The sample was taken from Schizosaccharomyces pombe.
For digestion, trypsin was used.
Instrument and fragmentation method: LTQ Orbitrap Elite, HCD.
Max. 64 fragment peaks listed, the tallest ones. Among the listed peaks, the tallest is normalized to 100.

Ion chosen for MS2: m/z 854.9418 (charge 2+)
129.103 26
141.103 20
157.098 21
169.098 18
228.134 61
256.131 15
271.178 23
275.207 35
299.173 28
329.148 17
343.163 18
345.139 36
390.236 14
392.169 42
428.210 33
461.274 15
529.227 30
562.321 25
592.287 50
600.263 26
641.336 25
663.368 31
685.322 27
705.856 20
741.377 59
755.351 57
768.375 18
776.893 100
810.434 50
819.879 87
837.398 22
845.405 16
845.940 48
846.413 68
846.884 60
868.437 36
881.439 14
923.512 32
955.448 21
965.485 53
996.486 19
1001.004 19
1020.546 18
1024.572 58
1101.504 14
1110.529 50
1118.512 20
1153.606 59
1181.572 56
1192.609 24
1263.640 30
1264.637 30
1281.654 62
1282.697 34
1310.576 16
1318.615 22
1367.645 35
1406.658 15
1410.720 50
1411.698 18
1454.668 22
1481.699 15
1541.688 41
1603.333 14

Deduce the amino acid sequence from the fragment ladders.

Taking the precursor at m/z 854.9418 with its charge of 2+, we get a neutral mass of 1707.869 Da.

y series, C-terminal residue first, counted from water plus a proton (19.018):
y2 275.207: +256.189 = a gap consistent with K + K
y3 390.236: +115.029 = D
y4 461.274: +71.038 = A
y5 562.321: +101.047 = T
y6 663.368: +101.047 = T
y7 810.434: +147.066 = F
y8 923.512: +113.078 = L/I
y9 1024.572: +101.060 = T
y10 1153.606: +129.034 = E
y11 1281.654: +128.048 = Q
Intact peptide (MH+) less the final y ion: 427.22 = a stretch of undetermined residues

The b series is read from the N-terminus and starts from a proton (1.007):
b(n) 157.098: +156.091 = a gap that could be R, or G + V
b(n) 228.134: +71.036 = A
b(n) 299.173: +71.039 = A
b(n) 428.210: +129.037 = E
b(n) 685.322: +257.112 = a gap that could be A + W, or E + Q

From these steps alone: (156.091 Da)AAEQETLFTTAD(256.189 Da). L stands for leucine or isoleucine, which have the same mass.

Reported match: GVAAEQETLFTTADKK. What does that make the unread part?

156.091: GV, 156.090 by calculation
256.189: KK, 256.190 by calculation
Whole peptide: calculated 1707.868 Da, measured 1707.869.

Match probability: 99%
Annotation:
ion	m/z
y14++	776.893
prec-NH3++	846.413
y11	1281.654
b3	228.134
y13++	741.377
y10	1153.606
y9	1024.572
y7	810.434
y12	1410.720
prec-H2O++	845.940
y2	275.207
b5	428.210
y8	923.512
y6	663.368
y11-NH3	1264.637
y11-H2O	1263.640
b4	299.173
b7	685.322
a2	129.103
y5	562.321
y11++	641.336
a4	271.178
b2	157.098
y12++	705.856
y14-NH3++	768.375
internal AEQ	329.148
y4	461.274
b9-H2O	881.439
y3	390.236
Further peaks fit a co-eluting peptide: APSSGEANQLYTVC(+57.02)GR, 2+, precursor 855.40. Ions: b2 169.098, b3 256.131, b4 343.163, y3 392.169, b6 529.227, y5 592.287, b7 600.263, y6 755.351, y7 868.437, b10 955.448, y8 996.486, y9 1110.529, b11 1118.512, y10 1181.572, y13 1454.668